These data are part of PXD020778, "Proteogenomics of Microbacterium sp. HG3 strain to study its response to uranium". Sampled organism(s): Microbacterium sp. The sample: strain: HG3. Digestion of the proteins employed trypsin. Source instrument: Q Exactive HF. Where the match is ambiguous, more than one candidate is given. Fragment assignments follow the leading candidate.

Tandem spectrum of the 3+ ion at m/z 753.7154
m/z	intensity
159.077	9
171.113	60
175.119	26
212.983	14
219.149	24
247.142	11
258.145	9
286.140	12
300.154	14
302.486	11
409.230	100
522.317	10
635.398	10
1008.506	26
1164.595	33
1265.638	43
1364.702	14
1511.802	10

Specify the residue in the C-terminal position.
It is arginine (R).

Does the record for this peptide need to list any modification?
No.

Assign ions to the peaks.
y(1) at 175.119, y(3) at 409.230, y(4) at 522.317, y(5) at 635.398, y(8) at 1008.506, y(10) at 1164.595, y(11) at 1265.638, y(12) at 1364.702, y(13) at 1511.802, b(2) at 171.113, b(3) at 300.154, TG internal at 159.077, VF-CO internal at 219.149, VF internal at 247.142, VTG internal at 258.145, DAV internal at 286.140

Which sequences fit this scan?
GLEYDAVFVTGVEEDLIPHR
Confidence: confident